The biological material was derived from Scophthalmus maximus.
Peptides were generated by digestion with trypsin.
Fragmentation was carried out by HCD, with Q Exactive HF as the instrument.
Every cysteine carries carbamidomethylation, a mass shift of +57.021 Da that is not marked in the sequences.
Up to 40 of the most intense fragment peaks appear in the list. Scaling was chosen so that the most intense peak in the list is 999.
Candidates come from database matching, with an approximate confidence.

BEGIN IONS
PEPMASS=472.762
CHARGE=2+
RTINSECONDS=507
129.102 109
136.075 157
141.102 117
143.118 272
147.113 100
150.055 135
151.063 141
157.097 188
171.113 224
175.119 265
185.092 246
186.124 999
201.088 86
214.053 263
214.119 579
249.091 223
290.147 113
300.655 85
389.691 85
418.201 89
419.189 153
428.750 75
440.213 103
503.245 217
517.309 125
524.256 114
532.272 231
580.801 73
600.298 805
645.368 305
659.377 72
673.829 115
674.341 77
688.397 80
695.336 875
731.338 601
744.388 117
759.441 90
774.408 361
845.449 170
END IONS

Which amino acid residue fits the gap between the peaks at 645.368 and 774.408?
Gap: 129.040 | Match: glutamate (E) | Residue mass: 129.043

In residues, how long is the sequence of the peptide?
The peptide is 10 residues long.

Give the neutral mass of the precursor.
943.509 Da, from (m/z − 1.00728) × 2.

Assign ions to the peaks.
175.119 [y1 +R], 517.309 [y5], 645.368 [y7 +GA], 774.408 [y8 +E], 845.449 [y9 +A], 171.113 [b2 +VA], 143.118 [a2]

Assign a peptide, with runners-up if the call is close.
VAEGASAALR
P(correct): 99%

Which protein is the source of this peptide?
Carboxypeptidase B (F2P81_019136, A0A2U9CWR9), residues 329 to 338 (other genes whose proteins hold it: 1).

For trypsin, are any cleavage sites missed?
The peptide contains none.

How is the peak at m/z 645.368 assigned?
m/z 645.368: y7, the last 7 residues (GASAALR), charge 1+.

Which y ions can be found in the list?
y1, y5, y7, y8 and y9.